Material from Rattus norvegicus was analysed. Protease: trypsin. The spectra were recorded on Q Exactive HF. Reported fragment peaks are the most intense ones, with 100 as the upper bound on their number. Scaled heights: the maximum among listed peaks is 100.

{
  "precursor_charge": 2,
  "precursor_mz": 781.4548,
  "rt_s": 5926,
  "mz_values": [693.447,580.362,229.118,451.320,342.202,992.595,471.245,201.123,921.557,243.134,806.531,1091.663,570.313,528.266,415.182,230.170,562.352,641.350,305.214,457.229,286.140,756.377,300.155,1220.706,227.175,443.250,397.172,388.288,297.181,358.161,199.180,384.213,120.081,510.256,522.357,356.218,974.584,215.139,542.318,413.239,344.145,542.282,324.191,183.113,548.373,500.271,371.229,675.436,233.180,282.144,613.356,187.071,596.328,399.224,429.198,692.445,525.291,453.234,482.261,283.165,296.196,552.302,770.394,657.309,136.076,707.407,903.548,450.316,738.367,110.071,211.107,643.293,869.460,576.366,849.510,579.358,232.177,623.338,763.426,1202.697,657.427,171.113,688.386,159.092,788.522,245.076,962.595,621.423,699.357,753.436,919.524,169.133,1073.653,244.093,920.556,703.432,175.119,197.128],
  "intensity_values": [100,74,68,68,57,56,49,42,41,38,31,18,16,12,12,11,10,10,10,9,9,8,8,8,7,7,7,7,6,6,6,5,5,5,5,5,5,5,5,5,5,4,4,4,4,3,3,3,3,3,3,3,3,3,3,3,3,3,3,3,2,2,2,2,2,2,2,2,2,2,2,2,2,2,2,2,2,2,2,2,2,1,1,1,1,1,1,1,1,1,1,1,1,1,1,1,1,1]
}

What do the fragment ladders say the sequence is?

A neutral mass of 1560.895 Da follows from the precursor at m/z 781.4548 with charge 2+.

y ions, from the C-terminus, starting at water plus a proton (19.018):
y1 451.320: +432.302 = K(+304.21)
y2 580.362: +129.042 = E
y3 693.447: +113.085 = L/I
y4 806.531: +113.084 = L/I
y5 921.557: +115.026 = D
y6 992.595: +71.038 = A
y7 1091.663: +99.068 = V
y8 1220.706: +129.043 = E
What remains between the final y ion and the whole peptide (MH+)? 341.20 = a stretch of undetermined residues

b series, read from the N-terminus, beginning at a proton (1.007):
b2 229.118: +228.111 = a gap consistent with D + L/I, or E + V, or M + P
b3 342.202: +113.084 = L/I
b4 471.245: +129.043 = E
b5 570.313: +99.068 = V
b6 641.350: +71.037 = A
b7 756.377: +115.027 = D
b8 869.460: +113.083 = L/I
Beyond the last b ion, up to the whole peptide (MH+, less water): 674.43 = a stretch of undetermined residues

Result: (228.111 Da)LEVADLLEK[TMTpro], incomplete where a mass is shown. L stands for leucine or isoleucine, which have the same mass.

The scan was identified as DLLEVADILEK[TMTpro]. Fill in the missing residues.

- DL: calculated 228.111, observed 228.111
Peptide mass: 1560.894 Da (calculated).

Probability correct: 99%
Peak annotations: 171.113 (internal VA), 187.071 (internal AD), 199.180 (internal LL-CO), 201.123 (a2+), 211.107 (b2-H2O+), 215.139 (internal LE-CO), 227.175 (internal LL), 229.118 (b2+), 243.134 (internal LE), 282.144 (internal EVA-H2O), 286.140 (internal VAD), 300.155 (internal EVA), 305.214 (whole tag), 324.191 (b3-H2O+), 342.202 (b3+), 356.218 (internal LLE), 399.224 (internal VADI), 413.239 (internal LEVA), 415.182 (internal EVAD), 443.250 (a4+), 451.320 (y1+), 453.234 (b4-H2O+), 471.245 (b4+), 542.318 (a5+), 552.302 (b5-H2O+), 562.352 (y2-H2O+), 570.313 (b5+), 580.362 (y2+), 613.356 (a6+), 623.338 (b6-H2O+), 641.350 (b6+), 675.436 (y3-H2O+), 693.447 (y3+), 738.367 (b7-H2O+), 756.377 (b7+), 788.522 (y4-H2O+), 806.531 (y4+), 869.460 (b8+), 903.548 (y5-H2O+), 921.557 (y5+), 974.584 (y6-H2O+), 992.595 (y6+), 1073.653 (y7-H2O+), 1091.663 (y7+), 1202.697 (y8-H2O+), 1220.706 (y8+)